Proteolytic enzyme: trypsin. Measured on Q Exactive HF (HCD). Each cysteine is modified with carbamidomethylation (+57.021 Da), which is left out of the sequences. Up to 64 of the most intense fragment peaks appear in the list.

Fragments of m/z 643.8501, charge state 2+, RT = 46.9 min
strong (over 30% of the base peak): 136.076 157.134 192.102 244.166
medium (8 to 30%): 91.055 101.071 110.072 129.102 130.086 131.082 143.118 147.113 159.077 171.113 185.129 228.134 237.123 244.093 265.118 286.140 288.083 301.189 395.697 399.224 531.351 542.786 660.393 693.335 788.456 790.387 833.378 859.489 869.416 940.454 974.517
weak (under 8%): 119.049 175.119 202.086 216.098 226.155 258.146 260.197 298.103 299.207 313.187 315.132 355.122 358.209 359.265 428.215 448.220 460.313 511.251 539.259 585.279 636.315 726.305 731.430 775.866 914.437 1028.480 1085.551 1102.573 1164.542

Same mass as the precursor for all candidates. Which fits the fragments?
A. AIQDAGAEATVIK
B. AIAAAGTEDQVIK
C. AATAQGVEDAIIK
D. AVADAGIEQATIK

The answer is A, AIQDAGAEATVIK.

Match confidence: confident, 99%
Labelled peaks:
101.071  imm. Q
129.102  y(1)-18
130.086  y(1)-17
147.113  y(1)
157.134  a(2)
185.129  b(2)
244.093  int(DAG)
260.197  y(2)
313.187  b(3)
315.132  int(QDA)
359.265  y(3)
428.215  b(4)
460.313  y(4)
531.351  y(5)
542.786  y(11)-18^2+
660.393  y(6)
731.430  y(7)
788.456  y(8)
859.489  y(9)
974.517  y(10)
1085.551  y(11)-17
1102.573  y(11)